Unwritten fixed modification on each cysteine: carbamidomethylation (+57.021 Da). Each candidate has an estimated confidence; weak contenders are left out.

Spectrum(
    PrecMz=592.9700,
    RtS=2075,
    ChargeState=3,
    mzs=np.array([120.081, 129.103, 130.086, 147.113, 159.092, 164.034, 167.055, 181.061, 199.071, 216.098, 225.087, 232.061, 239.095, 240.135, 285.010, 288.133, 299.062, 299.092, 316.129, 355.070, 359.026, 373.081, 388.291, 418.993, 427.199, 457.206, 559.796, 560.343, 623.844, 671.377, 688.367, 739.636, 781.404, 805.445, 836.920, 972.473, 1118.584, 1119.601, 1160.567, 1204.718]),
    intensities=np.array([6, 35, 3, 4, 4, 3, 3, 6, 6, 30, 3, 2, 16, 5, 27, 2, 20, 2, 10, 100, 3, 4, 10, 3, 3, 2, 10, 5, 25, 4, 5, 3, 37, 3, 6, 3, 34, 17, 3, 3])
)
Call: SQWEKPEGFQGDLKK, 99%
Modifications: none; Molecular formula: C80H121N21O25; Precursor mass error: +2.2 ppm; Bonds covered: 7 of 14; From protein: WW domain-binding protein 4 (WBP4, O75554); Species: Homo sapiens; Observed mass: 1775.888 Da; Stretches of unproven order: S1-Q2, P6-Q10, G11-D12, L13-K14
Labelled peaks: 147.113 y1 +K | 388.291 y3 +LK | 560.343 y5 +GD | 1118.584 y10 | 559.796 y10++ | 623.844 y11++ +K | 688.367 y12++ +E | 781.404 y13++ +W | 216.098 b2 +SQ | 129.103 y1-H2O | 130.086 y1-NH3 | 671.377 y6-NH3 | 836.920 y14-NH3++ | 199.071 b2-NH3 | 288.133 WE-CO internal | 316.129 WE internal | 120.081 immonium F | 159.092 immonium W

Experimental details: The specimen is from Homo sapiens. Fragmentation = HCD.